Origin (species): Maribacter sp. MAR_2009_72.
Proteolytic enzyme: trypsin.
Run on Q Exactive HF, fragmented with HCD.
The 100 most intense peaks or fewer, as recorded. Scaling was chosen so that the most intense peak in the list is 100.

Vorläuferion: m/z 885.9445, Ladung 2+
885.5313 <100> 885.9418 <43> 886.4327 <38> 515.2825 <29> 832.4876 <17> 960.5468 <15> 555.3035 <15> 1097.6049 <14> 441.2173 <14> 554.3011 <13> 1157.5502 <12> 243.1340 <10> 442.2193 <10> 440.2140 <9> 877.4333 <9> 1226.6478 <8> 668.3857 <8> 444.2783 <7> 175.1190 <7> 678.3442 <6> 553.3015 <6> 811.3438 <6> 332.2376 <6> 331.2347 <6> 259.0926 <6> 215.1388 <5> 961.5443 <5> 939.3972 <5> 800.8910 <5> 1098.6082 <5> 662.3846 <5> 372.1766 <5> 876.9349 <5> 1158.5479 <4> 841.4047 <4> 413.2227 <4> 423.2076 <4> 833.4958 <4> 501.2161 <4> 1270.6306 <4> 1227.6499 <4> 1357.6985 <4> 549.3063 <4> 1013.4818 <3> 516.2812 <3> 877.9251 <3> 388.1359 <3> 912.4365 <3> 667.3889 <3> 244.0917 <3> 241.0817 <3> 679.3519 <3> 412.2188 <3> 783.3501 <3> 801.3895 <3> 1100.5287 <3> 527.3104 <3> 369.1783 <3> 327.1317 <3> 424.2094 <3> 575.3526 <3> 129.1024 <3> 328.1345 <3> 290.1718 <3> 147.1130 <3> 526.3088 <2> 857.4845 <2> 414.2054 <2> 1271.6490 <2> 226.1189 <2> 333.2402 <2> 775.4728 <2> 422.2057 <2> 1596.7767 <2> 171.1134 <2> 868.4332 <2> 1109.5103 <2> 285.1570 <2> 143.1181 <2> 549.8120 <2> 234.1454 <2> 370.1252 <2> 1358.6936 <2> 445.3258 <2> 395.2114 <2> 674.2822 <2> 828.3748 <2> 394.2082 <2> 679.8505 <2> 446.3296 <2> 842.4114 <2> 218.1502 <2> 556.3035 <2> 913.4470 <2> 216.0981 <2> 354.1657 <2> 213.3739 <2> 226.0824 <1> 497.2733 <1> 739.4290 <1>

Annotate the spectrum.
143.12  a2
171.11  b2
175.12  y1
285.16  b3
414.21  b4
549.31  y10^2+
549.81  y10^2+ 13C
575.35  y5
662.38  y6
674.28  b6
775.47  y7
783.35  a7
800.89  y14^2+
801.39  y14^2+ 13C
811.34  b7
832.49  y8
833.50  y8 13C
876.93  prec-18^2+
877.43  prec-17^2+
885.94  prec^2+
939.40  b8
960.55  y9
961.54  y9 13C
1097.60  y10
1098.61  y10 13C
1109.51  b10
1226.65  y11
1227.65  y11 13C
1357.70  y12
1358.69  y12 13C
1596.78  b15

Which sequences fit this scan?
GLNEMEHQGLSSSLIR
Conf.: secure

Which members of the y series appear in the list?
y1, y5, y6, y7, y8, y9, y10, y11, y12 and y14.

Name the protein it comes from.
Pyrroline-5-carboxylate reductase (proC, A0ABY0V0D4, Maribacter dokdonensis), residues 234 to 249.

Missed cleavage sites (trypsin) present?
Count: 0.